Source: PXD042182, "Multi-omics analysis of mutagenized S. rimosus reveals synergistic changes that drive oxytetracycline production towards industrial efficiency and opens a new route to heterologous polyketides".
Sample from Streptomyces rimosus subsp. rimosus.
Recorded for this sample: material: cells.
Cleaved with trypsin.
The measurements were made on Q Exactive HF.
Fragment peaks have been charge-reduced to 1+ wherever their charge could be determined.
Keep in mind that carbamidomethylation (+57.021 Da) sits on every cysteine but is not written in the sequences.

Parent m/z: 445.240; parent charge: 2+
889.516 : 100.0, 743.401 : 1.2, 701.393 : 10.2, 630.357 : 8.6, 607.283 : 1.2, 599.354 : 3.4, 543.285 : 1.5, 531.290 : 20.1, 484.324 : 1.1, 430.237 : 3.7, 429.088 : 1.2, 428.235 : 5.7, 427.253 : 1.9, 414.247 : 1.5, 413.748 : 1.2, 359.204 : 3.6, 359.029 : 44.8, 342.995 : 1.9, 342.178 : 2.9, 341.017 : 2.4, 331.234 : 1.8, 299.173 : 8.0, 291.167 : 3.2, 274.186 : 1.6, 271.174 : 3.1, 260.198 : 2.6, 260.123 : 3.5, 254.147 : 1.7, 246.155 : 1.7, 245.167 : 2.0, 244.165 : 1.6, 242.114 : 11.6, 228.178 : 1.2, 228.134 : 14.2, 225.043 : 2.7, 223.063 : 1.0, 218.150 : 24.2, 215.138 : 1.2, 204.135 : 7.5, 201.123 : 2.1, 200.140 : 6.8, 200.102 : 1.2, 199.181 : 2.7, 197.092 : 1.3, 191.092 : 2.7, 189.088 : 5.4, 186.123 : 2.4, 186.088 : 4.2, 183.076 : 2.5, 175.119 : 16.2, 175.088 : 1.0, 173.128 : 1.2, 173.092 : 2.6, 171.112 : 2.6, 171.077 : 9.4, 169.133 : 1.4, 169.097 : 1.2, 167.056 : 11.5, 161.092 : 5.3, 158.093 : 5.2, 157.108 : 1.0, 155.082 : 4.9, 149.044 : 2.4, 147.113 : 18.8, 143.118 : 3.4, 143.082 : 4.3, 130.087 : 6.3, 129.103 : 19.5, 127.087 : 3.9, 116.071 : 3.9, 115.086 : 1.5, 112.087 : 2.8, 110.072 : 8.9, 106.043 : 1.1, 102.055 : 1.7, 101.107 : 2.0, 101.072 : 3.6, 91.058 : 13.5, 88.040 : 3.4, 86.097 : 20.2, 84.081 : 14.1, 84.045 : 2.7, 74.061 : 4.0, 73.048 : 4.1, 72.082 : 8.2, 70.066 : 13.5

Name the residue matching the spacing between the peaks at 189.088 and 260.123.
The difference is 71.035, which corresponds to alanine (A), residue mass 71.037.

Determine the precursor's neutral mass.
M = (m/z − 1.00728) × 2 = 888.465 Da.

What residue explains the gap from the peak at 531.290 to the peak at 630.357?
They sit 99.067 apart, and that matches valine (V) (residue mass 99.068).

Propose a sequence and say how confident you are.
STAVTAPSR (confident)

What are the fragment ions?
P immonium = 70.066, V immonium = 72.082, T immonium = 74.061, R-NH3 immonium = 112.087, y1-H2O = 157.108, y1-NH3 = 158.093, a2 = 161.092, b2-H2O = 171.077, y1 = 175.119, b2 = 189.088, b3-H2O = 242.114, b3 = 260.123, y3-NH3 = 342.178, y3 = 359.204, y4 = 430.237, y5 = 531.290, y6 = 630.357, y7 = 701.393

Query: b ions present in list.
b2 and b3.